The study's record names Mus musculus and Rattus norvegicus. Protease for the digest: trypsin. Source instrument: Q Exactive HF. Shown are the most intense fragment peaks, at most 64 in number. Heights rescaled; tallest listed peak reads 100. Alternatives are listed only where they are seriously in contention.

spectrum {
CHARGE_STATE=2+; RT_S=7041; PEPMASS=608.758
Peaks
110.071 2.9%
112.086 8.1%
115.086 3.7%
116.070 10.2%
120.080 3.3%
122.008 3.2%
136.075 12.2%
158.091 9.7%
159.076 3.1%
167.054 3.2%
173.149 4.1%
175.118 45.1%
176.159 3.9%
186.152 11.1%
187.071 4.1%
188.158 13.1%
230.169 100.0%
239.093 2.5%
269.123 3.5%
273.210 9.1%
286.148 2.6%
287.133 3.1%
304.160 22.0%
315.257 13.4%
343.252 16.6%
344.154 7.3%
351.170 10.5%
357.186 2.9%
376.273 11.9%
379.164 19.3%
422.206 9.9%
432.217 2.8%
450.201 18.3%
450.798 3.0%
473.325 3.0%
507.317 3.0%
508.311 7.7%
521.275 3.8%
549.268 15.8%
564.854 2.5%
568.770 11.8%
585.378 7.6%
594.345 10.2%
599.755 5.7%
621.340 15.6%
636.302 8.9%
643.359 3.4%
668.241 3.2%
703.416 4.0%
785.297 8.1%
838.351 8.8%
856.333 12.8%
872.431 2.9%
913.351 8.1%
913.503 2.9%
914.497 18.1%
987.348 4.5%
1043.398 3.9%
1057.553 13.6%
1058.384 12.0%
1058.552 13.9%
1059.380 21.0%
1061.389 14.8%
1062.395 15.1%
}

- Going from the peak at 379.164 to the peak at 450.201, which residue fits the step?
  The spacing of 71.037 matches alanine (A), whose residue mass is 71.037.

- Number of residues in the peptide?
  The peptide is 9 residues long.

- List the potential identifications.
  * [+229.1629]-C[+45.9877]AVSC[+45.9877]AGER: 0.99

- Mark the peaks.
  Imm-R-NH3 (112.086), y1-NH3 (158.091), y1 (175.118), cleaved tag (230.169), y2-H2O (286.148), y2-NH3 (287.133), y2 (304.160), y3-NH3 (344.154), a1 (351.170), b1 (379.164), a2 (422.206), y4 (432.217), b2 (450.201), a3 (521.275), b3 (549.268), precursor-H2O 2+ (599.755), b4 (636.302), y6 (668.241), b5 (785.297), y8 (838.351), b6 (856.333), b7 (913.351)

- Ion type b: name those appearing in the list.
  b1, b2, b3, b4, b5, b6 and b7.

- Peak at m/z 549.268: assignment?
  The peak at m/z 549.268 is b3: the first 3 residues (CAV), charge 1+.

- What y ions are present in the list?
  y1, y2, y4, y6 and y8.

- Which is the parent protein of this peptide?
  Tubulin-specific chaperone E (Tbce, Q5FVQ9, Rattus norvegicus), residues 137 to 145 (not unique: other genes encoding it, 1).